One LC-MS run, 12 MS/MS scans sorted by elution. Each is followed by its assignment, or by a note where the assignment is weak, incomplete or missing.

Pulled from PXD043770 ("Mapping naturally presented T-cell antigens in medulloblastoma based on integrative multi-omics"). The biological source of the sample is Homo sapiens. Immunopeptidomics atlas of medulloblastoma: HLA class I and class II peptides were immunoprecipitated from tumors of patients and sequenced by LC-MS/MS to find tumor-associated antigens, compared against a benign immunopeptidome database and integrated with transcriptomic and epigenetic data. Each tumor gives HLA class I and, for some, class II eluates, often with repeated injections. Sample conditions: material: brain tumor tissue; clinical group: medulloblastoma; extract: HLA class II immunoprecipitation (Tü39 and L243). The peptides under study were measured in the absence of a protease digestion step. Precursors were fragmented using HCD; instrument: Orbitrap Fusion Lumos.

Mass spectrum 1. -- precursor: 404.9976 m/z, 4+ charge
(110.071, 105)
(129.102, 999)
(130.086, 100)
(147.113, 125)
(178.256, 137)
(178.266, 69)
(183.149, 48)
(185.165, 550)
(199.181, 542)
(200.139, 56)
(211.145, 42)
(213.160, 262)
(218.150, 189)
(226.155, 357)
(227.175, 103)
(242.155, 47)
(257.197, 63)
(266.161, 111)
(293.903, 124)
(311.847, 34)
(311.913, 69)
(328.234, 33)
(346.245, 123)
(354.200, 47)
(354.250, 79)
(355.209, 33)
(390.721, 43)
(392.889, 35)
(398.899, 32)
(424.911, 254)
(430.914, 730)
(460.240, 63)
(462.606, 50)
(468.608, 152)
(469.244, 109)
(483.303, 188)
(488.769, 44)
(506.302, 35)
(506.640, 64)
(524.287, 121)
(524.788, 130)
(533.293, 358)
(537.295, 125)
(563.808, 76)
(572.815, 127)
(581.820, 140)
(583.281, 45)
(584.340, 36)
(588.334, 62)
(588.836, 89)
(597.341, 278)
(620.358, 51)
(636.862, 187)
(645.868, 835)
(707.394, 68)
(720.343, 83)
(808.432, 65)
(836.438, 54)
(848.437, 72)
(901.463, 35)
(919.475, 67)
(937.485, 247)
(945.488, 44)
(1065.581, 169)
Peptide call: KKKKKGEKEEKEK - low
Annotated peaks: 129.102 [b2++]; 533.293 [y4]; 147.113 [y1]; 130.086 [y1-NH3]; 919.475 [y7]; 257.197 [b2]; 460.240 [y7++]; 901.463 [y7-H2O]

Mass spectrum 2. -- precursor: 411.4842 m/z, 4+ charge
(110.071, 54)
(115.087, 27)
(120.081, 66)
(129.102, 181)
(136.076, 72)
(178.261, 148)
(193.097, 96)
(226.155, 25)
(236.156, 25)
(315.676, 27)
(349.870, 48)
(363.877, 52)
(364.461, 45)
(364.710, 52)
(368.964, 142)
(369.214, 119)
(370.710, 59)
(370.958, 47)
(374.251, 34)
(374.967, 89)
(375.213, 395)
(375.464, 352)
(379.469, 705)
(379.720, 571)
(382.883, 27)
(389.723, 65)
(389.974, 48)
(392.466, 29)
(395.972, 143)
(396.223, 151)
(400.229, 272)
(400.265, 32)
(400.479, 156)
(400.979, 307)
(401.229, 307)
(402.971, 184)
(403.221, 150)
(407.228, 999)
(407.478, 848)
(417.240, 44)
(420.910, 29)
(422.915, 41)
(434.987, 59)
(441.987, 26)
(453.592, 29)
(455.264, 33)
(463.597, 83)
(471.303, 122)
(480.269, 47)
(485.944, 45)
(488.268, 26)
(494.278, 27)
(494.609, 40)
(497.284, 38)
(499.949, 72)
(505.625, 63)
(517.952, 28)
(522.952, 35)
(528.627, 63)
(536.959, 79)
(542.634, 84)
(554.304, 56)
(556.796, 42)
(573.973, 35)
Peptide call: not identified

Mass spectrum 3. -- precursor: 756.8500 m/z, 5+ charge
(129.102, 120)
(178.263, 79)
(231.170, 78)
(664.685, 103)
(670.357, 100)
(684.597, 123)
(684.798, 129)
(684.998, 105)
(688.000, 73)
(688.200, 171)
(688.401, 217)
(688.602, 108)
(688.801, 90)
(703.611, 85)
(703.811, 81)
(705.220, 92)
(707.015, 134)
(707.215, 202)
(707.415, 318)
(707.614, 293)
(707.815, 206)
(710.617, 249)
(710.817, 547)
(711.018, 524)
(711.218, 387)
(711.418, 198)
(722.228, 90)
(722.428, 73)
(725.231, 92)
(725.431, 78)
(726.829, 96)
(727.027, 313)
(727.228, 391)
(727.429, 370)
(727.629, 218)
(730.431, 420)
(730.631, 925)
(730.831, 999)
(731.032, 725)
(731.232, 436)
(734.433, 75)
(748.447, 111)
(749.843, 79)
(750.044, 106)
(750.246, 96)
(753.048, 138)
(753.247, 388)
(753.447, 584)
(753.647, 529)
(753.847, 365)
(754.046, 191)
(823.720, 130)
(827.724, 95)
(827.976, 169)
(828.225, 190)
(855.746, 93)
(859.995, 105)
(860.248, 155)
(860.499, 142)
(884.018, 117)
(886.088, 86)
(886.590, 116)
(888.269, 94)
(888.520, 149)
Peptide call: no reliable match

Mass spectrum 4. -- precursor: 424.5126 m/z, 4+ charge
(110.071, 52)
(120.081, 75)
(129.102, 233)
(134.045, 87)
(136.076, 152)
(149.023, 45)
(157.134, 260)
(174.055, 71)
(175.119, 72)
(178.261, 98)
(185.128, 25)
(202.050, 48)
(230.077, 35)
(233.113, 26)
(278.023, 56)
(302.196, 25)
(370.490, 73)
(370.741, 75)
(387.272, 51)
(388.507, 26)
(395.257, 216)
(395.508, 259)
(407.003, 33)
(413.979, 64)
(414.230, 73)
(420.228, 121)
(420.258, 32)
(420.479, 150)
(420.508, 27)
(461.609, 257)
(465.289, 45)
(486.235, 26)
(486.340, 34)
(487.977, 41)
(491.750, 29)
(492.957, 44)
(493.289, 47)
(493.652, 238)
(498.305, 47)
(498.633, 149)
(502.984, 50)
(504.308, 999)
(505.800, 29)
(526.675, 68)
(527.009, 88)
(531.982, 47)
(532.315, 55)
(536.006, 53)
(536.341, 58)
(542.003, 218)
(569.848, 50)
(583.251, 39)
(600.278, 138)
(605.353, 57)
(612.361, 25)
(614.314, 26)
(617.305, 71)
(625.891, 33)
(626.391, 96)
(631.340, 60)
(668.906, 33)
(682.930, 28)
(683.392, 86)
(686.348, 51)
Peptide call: AIKGVGRRYAHVVLR - fairly high
Formula: C76H131N27O17
Monoisotopic mass: 1694.0216 Da
Precursor mass error: -0.2 ppm
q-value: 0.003
Taxon: Homo sapiens
Annotated peaks: 504.308 [y13+++]; 157.134 [a2]; 461.609 [y12+++]; 542.003 [y14+++]; 136.076 [imm(Y)]; 683.392 [y12-NH3++]; 175.119 [y1]; 605.353 [b11++]; 110.071 [imm(H)]; 387.272 [y3]; 486.340 [y4]; 420.258 [p-NH3++++]; 420.508 [p-NH3++++ M+1]; 185.128 [b2]

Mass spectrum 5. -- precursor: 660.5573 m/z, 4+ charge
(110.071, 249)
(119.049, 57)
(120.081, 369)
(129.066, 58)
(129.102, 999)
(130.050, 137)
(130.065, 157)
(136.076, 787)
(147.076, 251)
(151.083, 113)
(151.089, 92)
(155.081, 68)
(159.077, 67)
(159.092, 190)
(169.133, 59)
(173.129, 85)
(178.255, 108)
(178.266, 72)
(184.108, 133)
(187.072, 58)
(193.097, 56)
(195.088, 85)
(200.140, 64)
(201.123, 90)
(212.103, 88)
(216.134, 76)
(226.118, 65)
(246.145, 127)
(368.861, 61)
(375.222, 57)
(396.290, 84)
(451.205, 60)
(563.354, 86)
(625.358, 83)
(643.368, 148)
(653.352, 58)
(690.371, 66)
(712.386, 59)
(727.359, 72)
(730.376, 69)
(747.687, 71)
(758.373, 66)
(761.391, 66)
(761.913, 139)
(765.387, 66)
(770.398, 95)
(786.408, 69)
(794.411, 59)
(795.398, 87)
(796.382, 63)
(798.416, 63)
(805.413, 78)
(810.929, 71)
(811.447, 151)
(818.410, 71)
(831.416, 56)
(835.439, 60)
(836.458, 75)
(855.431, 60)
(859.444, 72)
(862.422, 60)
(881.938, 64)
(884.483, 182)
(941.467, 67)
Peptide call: no peptide assigned

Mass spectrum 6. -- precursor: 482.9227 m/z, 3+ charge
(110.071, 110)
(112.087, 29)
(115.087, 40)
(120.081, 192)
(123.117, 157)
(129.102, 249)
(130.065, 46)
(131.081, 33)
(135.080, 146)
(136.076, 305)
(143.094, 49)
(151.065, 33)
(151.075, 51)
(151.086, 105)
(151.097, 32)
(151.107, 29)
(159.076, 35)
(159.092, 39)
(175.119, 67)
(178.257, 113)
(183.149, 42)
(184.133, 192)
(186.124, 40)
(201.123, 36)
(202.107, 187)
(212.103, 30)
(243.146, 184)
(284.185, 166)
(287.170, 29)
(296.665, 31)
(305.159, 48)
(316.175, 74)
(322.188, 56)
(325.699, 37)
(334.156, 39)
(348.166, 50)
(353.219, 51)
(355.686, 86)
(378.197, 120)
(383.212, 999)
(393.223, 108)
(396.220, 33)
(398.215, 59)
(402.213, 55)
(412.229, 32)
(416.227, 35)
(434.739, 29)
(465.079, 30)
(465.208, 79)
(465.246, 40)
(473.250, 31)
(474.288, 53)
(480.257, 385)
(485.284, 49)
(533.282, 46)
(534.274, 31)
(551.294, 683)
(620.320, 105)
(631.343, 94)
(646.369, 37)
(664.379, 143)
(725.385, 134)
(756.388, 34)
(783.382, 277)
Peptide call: TGKWFYIASAFR - high
Formula: C71H99N17O16
Monoisotopic mass: 1445.7456 Da
Precursor mass error: +0.5 ppm
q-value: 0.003
Annotated peaks: 551.294 [y5]; 480.257 [y4]; 136.076 [imm(Y)]; 783.382 [b6]; 120.081 [imm(F)]; 664.379 [y6]; 393.223 [y3]; 620.320 [b5]; 175.119 [y1]; 322.188 [y2]; 305.159 [y2-NH3]; 533.282 [y5-H2O]; 159.092 [imm(W)]; 646.369 [y6-H2O]; 159.076 [b2]; 131.081 [a2]; 473.250 [b4]; 287.170 [b3]; 112.087 [imm(R-NH3)]

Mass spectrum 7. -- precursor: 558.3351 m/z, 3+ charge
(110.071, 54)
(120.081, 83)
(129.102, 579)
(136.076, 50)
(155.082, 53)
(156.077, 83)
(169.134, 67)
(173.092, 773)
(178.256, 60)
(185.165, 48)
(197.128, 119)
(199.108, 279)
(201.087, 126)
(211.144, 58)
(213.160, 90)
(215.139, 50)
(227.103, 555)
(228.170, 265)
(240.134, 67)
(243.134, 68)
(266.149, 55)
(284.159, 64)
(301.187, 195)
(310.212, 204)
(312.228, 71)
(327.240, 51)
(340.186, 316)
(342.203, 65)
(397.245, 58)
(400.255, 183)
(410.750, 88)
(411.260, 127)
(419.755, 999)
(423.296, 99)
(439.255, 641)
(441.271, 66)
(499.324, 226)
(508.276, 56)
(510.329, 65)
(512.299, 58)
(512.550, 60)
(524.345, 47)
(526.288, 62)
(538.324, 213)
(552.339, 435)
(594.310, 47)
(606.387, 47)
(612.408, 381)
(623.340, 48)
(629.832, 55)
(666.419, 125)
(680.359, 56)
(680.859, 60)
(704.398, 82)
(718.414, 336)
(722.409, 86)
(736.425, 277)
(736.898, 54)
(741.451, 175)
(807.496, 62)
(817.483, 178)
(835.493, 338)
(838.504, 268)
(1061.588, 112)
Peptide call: IPVIEPSVPELVVKPG - high
Formula: C79H133N17O22
Monoisotopic mass: 1671.9811 Da
Precursor mass error: +1.4 ppm
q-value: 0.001
Taxon: Homo sapiens
Annotated peaks: 419.755 [y8++]; 173.092 [y2]; 439.255 [PVIE internal]; 227.103 [EP internal]; 552.339 [b5]; 612.408 [y6]; 835.493 [b8]; 718.414 [b7-H2O]; 340.186 [IEP internal]; 199.108 [EP-CO internal]; 736.425 [b7]; 838.504 [y8]; 228.170 [VK internal]; 499.324 [y5]; 538.324 [PELVV internal]; 310.212 [b3]; 301.187 [y3]; 400.255 [y4]; 817.483 [b8-H2O]; 741.451 [y7]; 666.419 [PELVVK internal]; 197.128 [PV internal]; 1061.588 [b10]; 423.296 [b4]; 213.160 [VI internal]; 410.750 [y8-H2O++]; 312.228 [LVV internal]; 243.134 [IE internal]; 169.134 [PV-CO internal]; 441.271 [ELVV internal]; 342.203 [VIE internal]; 284.159 [y3-NH3]; 807.496 [a8]; 211.144 [b2]; 155.082 [y2-H2O]; 327.240 [VVK internal]; 215.139 [IE-CO internal]; 185.165 [VI-CO internal]; 623.340 [PVIEPS internal]; 524.345 [a5]

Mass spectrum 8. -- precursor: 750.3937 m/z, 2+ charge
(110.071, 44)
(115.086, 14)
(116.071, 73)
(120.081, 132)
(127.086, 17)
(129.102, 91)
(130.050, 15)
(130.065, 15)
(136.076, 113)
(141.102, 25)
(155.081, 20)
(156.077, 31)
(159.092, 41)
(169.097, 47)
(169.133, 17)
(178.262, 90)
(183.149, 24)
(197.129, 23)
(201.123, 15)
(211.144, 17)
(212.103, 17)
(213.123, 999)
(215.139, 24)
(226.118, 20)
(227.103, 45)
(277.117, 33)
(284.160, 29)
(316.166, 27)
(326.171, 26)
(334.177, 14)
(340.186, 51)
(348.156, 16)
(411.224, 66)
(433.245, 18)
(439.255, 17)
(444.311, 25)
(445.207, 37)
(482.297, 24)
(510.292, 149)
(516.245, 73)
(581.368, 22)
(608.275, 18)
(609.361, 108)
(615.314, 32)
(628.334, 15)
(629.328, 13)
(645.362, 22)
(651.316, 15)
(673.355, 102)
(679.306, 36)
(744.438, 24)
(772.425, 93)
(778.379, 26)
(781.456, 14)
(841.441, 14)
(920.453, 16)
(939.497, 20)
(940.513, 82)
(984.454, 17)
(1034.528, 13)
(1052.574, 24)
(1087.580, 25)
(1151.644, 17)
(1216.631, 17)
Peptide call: VPEIAVYPAFEAPP - high
Formula: C73H106N14O20
Monoisotopic mass: 1498.7708 Da
Precursor mass error: +1.4 ppm
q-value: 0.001
Taxon: Homo sapiens
Annotated peaks: 213.123 [y2]; 510.292 [b5]; 120.081 [imm(F)]; 136.076 [imm(Y)]; 609.361 [b6]; 673.355 [PEIAVY internal]; 772.425 [b7]; 940.513 [b9]; 516.245 [PAFEA internal]; 116.071 [y1]; 411.224 [PEIA internal]; 340.186 [PEI internal]; 169.097 [PA internal]; 227.103 [PE internal]; 445.207 [PAFE internal]; 277.117 [FE internal]; 284.160 [y3]; 316.166 [PAF internal]; 326.171 [b3]; 141.102 [PA-CO internal]; 1087.580 [b10]; 482.297 [a5]; 197.129 [b2]; 581.368 [a6]; 1216.631 [b11]; 169.133 [a2]; 439.255 [b4]; 348.156 [AFE internal]; 334.177 [AVY internal]

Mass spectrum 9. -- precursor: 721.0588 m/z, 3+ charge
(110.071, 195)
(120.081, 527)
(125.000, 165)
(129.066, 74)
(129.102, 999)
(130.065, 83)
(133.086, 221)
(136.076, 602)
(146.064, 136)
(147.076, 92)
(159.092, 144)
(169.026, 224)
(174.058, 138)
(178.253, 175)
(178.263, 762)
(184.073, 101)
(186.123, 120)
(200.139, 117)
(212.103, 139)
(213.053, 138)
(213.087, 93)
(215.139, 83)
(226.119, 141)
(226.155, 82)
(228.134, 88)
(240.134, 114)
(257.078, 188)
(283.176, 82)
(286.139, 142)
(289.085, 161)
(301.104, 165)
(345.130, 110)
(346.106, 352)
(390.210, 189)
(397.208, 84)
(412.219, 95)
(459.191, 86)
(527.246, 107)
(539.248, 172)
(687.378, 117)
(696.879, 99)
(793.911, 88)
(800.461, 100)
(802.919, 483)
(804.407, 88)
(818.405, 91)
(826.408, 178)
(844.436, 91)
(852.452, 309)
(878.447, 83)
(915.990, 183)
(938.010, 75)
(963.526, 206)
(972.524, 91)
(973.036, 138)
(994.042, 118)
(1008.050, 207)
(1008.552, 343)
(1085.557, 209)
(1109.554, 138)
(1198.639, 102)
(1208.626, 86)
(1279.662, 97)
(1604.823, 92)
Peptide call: GDETVSRQVLIYLARELAAG - fairly high
Formula: C94H157N27O31
Monoisotopic mass: 2160.1539 Da
Precursor mass error: +0.3 ppm
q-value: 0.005
Taxon: Homo sapiens
Annotated peaks: 136.076 [imm(Y)]; 1008.552 [b18++ M+1]; 1085.557 [b10]; 1008.050 [b18++]; 963.526 [y9]; 915.990 [b16++]; 687.378 [y7]; 1198.639 [b11]; 800.461 [y8]; 147.076 [y2]; 972.524 [b17++]; 129.066 [y2-H2O]

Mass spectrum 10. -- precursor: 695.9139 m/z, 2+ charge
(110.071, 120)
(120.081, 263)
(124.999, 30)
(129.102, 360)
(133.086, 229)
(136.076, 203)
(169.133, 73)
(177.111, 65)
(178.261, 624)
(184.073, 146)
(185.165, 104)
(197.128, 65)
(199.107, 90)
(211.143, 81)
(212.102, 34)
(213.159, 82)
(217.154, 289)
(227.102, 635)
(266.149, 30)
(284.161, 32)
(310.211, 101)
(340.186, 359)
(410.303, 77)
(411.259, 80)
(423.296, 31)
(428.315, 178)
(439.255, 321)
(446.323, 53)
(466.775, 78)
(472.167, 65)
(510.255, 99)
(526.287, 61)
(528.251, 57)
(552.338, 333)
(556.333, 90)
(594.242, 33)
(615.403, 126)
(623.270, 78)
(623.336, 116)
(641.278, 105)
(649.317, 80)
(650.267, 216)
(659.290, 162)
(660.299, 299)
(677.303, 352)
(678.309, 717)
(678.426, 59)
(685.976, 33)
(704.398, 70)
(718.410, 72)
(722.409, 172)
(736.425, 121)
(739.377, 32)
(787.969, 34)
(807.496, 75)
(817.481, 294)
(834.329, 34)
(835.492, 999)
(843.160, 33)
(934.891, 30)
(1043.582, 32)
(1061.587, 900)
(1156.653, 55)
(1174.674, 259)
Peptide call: IPVIEPSVPELVV - high
Formula: C66H111N13O19
Monoisotopic mass: 1389.8119 Da
Precursor mass error: +1.0 ppm
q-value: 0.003
Taxon: Homo sapiens
Annotated peaks: 835.492 [b8]; 1061.587 [b10]; 340.186 [IEP internal]; 552.338 [b5]; 439.255 [PVIE internal]; 817.481 [b8-H2O]; 217.154 [y2]; 1174.674 [b11]; 736.425 [b7]; 623.336 [PVIEPS internal]; 310.211 [b3]; 510.255 [PSVPE internal]; 556.333 [y5]; 211.143 [b2]; 807.496 [a8]; 718.410 [b7-H2O]; 1156.653 [b11-H2O]; 284.161 [PSV internal]; 1043.582 [b10-H2O]; 423.296 [b4]; 266.149 [PSV-H2O internal]

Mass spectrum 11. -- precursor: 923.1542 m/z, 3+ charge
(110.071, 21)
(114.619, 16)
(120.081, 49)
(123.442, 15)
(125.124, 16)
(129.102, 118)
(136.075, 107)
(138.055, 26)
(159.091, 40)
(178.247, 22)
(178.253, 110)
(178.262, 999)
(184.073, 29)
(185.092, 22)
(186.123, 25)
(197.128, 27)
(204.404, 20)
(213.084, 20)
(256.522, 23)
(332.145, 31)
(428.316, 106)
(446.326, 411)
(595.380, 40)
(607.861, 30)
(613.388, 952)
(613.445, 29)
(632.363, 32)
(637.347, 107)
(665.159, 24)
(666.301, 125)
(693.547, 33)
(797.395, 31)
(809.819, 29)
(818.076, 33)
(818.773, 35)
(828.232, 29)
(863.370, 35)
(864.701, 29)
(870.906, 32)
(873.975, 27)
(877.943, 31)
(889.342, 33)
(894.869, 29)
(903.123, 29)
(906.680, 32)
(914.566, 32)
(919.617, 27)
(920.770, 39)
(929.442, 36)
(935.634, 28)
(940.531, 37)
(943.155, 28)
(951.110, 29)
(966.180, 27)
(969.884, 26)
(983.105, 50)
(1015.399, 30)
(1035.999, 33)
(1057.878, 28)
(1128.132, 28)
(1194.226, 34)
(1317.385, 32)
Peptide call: no reliable match

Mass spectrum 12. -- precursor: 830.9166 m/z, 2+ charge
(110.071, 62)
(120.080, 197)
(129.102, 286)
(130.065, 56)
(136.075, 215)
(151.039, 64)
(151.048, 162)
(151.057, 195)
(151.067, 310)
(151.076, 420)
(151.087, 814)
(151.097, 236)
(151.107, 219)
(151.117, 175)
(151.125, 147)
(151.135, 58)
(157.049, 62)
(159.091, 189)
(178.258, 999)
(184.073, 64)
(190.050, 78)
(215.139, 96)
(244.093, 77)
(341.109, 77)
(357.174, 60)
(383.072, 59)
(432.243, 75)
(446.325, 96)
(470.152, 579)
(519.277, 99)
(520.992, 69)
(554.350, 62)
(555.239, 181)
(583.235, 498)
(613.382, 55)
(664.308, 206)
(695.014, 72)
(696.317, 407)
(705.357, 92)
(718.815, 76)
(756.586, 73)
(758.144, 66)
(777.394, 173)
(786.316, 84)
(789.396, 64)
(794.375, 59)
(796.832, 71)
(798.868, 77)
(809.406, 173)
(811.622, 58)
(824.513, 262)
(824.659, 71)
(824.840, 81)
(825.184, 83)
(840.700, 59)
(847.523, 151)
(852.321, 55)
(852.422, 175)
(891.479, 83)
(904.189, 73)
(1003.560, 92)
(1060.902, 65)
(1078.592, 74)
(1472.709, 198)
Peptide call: (pyro)-QDNEILIFWSKDIG - high
Formula: C77H113N17O24
Monoisotopic mass: 1659.8144 Da
Precursor mass error: +2.5 ppm
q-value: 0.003
Taxon: Homo sapiens
Annotated peaks: 470.152 [b4]; 583.235 [b5]; 696.317 [b6]; 1472.709 [b12]; 120.080 [imm(F)]; 159.091 [imm(W)]; 555.239 [a5]; 852.422 [y7]; 809.406 [b7]; 519.277 [y5]; 705.357 [y6]; 341.109 [b3]; 432.243 [y4]; 1078.592 [y9]; 357.174 [NEI internal]